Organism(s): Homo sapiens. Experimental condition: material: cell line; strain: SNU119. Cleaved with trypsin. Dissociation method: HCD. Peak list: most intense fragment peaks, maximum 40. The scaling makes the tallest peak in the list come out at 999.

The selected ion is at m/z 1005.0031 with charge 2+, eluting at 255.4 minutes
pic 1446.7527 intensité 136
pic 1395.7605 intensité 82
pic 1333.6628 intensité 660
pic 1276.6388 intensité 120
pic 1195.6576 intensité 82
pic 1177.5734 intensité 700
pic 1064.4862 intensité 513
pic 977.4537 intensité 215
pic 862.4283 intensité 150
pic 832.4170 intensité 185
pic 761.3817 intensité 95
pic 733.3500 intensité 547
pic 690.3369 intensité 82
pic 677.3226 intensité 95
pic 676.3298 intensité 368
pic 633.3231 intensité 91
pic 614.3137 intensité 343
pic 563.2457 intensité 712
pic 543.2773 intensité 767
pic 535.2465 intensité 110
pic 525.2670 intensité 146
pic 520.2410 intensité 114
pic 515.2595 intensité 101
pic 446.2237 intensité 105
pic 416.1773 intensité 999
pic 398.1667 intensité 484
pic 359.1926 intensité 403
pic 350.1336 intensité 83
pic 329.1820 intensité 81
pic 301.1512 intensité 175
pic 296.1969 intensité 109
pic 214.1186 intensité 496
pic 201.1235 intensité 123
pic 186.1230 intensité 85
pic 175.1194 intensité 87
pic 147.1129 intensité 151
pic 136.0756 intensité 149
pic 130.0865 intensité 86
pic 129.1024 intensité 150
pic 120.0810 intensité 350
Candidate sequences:
* [Carbamyl]-GLSDFLGVISDTFAPSPDK, 99%
Mass error: +6.3 ppm
Explained intensity: 89%
Species: Homo sapiens
Neutral mass: 2007.992 Da
Stretches of unproven order: G1-L2, P17-D18
Matched peaks: 147.1129 y1 | 359.1926 y3 | 446.2237 y4 | 543.2773 y5 | 614.3137 y6 | 761.3817 y7 | 862.4283 y8 | 977.4537 y9 | 1064.4862 y10 | 1177.5734 y11 | 1276.6388 y12 | 1333.6628 y13 | 1446.7527 y14 | 214.1186 b2 | 301.1512 b3 | 416.1773 b4 | 563.2457 b5 | 676.3298 b6 | 733.3500 b7 | 832.4170 b8 | 129.1024 y1-H2O | 130.0865 y1-NH3 | 525.2670 y5-H2O | 398.1667 b4-H2O | 186.1230 a2 | 201.1235 internal LS | 350.1336 internal SDF | 120.0810 Imm-F